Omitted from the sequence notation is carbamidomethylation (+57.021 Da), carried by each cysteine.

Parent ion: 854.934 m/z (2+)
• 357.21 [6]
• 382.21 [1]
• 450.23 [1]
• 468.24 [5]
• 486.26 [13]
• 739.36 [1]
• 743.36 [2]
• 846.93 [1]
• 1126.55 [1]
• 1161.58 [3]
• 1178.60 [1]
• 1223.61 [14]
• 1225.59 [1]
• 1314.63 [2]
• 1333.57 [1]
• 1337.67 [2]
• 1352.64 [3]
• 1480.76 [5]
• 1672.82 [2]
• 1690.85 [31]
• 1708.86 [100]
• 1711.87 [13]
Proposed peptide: EVKEPGINVSYMNTK
Confidence: fairly high
Matched intensity: 71%
Cleavages seen: 4 of 14
Protein match: Endothelin-converting enzyme/putative endopeptidase (SAMN05444388_108136, A0A1M5RHI3)
Position in protein: 39-53
Protein's organism: Flavobacterium johnsoniae
Observed mass: 1707.853 Da
Ion assignments: precursor = 1708.86, y11 = 1223.61, b4 = 486.26, b3 = 357.21, y13 = 1480.76, b4-18 = 468.24, y12 = 1352.64, internal PGIN = 382.21, y10 = 1126.55

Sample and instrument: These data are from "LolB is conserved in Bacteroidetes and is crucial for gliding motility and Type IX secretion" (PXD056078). The analysed material came from Flavobacterium johnsoniae. Digestion of the proteins employed trypsin. Instrument for these spectra: timsTOF Pro.